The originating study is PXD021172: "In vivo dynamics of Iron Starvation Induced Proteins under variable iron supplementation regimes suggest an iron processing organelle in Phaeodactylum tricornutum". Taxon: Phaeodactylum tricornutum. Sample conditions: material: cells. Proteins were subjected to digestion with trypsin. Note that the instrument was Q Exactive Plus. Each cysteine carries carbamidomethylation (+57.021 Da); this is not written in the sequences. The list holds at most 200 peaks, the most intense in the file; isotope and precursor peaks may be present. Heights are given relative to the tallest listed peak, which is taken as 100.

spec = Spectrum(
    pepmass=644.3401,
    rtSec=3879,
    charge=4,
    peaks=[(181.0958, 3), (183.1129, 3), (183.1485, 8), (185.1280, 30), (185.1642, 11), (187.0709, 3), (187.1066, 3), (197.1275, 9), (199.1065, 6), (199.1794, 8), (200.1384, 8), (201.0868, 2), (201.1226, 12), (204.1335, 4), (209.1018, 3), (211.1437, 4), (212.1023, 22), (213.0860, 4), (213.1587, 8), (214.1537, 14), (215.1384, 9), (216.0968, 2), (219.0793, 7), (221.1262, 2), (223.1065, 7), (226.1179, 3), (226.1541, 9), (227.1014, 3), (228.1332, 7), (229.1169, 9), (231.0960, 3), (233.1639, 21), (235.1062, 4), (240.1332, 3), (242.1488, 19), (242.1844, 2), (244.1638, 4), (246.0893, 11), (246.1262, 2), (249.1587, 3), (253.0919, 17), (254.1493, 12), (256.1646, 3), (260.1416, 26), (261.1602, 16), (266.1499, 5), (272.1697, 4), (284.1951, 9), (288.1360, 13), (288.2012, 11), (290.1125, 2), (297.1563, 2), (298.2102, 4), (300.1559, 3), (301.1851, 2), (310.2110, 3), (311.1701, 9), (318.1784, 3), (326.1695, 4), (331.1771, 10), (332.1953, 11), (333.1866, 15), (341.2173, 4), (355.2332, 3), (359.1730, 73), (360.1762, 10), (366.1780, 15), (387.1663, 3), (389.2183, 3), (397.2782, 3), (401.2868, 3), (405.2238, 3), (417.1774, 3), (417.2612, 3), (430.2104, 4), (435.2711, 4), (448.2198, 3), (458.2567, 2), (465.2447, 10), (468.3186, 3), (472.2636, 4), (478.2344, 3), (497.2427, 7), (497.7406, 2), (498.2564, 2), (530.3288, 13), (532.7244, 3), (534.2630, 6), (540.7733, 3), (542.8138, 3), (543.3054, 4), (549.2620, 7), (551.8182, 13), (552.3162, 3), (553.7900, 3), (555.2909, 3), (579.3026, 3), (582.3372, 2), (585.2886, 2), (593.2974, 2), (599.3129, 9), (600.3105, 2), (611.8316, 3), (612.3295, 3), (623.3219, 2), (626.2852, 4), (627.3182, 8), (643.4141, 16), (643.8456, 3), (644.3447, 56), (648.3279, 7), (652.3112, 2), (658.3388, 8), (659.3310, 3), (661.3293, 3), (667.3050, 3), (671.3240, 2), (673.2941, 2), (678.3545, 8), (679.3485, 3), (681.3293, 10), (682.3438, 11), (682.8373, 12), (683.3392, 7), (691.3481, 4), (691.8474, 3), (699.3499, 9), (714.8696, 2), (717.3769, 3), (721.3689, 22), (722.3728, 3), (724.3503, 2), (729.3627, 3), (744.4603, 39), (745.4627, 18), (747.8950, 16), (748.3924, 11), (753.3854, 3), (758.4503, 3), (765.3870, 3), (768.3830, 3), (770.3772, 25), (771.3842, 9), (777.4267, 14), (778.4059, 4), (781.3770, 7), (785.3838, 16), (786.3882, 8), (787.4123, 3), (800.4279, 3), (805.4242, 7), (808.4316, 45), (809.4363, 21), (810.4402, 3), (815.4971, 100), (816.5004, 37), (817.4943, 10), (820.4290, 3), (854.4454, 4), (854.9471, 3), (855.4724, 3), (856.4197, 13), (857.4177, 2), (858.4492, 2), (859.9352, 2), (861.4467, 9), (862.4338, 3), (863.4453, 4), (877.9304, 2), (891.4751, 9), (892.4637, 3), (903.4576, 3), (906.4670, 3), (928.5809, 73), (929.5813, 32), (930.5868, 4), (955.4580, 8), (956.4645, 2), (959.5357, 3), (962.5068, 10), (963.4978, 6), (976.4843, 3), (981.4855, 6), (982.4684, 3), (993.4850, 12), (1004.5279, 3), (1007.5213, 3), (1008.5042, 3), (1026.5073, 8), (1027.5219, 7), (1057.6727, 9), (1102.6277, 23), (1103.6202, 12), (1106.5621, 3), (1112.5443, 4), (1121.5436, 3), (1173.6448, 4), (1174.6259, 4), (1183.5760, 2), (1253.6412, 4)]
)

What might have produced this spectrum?
DHLVSFAPNVLQFLHAHVTDASR
Reliability: 0.90
Could also be: -

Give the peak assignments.
y3 at 333.1866, y4 at 448.2198, y5 at 549.2620, y6 at 648.3279, y7 at 785.3838, y8 at 856.4197, y9 at 993.4850, y9²⁺ at 497.2427, y10 at 1106.5621, y10²⁺ at 553.7900, y11 at 1253.6412, y11²⁺ at 627.3182, y12²⁺ at 691.3481, y13²⁺ at 747.8950, y15²⁺ at 854.4454, y22³⁺ at 820.4290, b2 at 253.0919, b3 at 366.1780, b4 at 465.2447, b6 at 699.3499, b7 at 770.3772, b9 at 981.4855, b10²⁺ at 540.7733, b15²⁺ at 859.9352, y4-H2O at 430.2104, y4-NH3²⁺ at 216.0968, y12-H2O²⁺ at 682.3438, y12-NH3²⁺ at 682.8373, b5-H2O at 534.2630, b6-H2O at 681.3293, b18-H2O²⁺ at 1004.5279, b20-H2O²⁺ at 1112.5443, internal PNV at 311.1701, internal VLQ at 341.2173, internal LQF at 389.2183, y9²⁺ isotope at 497.7406, y12-NH3²⁺ isotope at 683.3392, y12²⁺ isotope at 691.8474, y13²⁺ isotope at 748.3924, b7 isotope at 771.3842, y7 isotope at 786.3882, y15²⁺ isotope at 854.9471, y8 isotope at 857.4177

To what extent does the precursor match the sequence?
A theoretical m/z of 644.3358 puts the error at +6.7 ppm.

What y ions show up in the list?
y3, y4, y5, y6, y7, y8, y9, y10, y11, y12, y13, y15 and y22.

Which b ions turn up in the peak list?
b2, b3, b4, b6, b7, b9, b10 and b15.

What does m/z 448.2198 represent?
The ion observed at m/z 448.2198 is y4. It represents the last 4 residues (DASR), charge 1+.